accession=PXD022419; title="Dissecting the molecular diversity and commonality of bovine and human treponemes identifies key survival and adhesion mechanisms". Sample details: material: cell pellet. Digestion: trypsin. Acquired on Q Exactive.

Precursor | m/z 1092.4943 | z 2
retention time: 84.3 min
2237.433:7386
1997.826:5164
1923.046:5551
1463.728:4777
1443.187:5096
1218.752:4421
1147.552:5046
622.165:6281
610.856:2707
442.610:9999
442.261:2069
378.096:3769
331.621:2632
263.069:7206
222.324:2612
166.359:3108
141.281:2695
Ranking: {"M(+15.99)DDEDVFAVEAADVAMQAIK": 0.60}
Observed mass: 2182.974 Da
Fragment matches:
2237.433:7386 (?)
1997.826:5164 (?)
1923.046:5551 (?)
1463.728:4777 (y14)
1443.187:5096 (?)
1218.752:4421 (?)
1147.552:5046 (?)
622.165:6281 (b5)
610.856:2707 (?)
442.610:9999 (?)
442.261:2069 (y4-NH3)
378.096:3769 (b3)
331.621:2632 (?)
263.069:7206 (b2)
222.324:2612 (?)
166.359:3108 (?)
141.281:2695 (?)